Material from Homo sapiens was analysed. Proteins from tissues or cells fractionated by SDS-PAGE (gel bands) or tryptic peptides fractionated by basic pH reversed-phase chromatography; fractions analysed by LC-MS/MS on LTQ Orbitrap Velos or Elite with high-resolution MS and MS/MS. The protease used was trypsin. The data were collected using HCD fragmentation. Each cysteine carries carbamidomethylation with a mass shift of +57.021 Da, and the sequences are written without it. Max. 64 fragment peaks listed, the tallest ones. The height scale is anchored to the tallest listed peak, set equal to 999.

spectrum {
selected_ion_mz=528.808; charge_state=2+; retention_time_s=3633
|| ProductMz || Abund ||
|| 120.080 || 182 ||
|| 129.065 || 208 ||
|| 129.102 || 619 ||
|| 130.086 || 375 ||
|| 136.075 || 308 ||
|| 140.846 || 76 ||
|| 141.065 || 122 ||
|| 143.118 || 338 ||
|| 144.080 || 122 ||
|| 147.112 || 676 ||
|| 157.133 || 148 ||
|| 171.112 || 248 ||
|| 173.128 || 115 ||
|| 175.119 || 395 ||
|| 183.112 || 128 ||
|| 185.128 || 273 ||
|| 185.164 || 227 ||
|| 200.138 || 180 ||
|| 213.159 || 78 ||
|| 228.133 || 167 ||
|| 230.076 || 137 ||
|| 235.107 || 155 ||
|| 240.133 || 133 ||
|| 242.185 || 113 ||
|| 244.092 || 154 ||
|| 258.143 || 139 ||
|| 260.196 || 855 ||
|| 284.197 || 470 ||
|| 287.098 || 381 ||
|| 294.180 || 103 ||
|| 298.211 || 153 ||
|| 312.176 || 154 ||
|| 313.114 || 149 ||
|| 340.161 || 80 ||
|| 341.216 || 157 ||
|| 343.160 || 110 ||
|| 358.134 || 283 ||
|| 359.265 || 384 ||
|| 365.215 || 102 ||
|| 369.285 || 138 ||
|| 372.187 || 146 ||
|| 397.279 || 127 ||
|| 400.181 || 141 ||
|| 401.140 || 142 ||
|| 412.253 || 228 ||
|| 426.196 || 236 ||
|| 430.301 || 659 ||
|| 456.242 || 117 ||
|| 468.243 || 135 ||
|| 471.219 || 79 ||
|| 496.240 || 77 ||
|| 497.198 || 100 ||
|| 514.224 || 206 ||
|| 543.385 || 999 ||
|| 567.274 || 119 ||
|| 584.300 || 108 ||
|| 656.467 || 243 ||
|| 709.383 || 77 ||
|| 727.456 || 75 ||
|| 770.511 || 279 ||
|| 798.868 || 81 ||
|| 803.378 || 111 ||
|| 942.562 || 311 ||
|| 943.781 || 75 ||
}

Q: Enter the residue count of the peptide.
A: The peptide has 10 residues.

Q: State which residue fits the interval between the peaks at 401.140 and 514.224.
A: gap=113.084; residue=leucine or isoleucine (L/I); residue mass=113.084

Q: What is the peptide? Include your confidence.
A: (+43.01)-AGDNILAVLK (prob. 99%)

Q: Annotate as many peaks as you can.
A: 129.102 (y1-H2O+) | 130.086 (y1-NH3+) | 147.112 (y1+) | 242.185 (y2-H2O+) | 260.196 (y2+) | 284.197 (internal LAV) | 287.098 (b3+) | 298.211 (internal ILA) | 341.216 (internal NIL) | 343.160 (internal DNI) | 359.265 (y3+) | 397.279 (internal ILAV) | 400.181 (internal GDNI) | 401.140 (b4+) | 412.253 (internal NILA) | 430.301 (y4+) | 456.242 (internal DNIL) | 497.198 (b5-NH3+) | 514.224 (b5+) | 543.385 (y5+) | 656.467 (y6+) | 770.511 (y7+) | 942.562 (y9+)

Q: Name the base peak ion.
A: mz=543.385; ion=y5+; description=the last 5 residues (LAVLK), charge 1+

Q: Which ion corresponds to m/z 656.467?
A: The peak at m/z 656.467 is y6+: the last 6 residues (ILAVLK), charge 1+.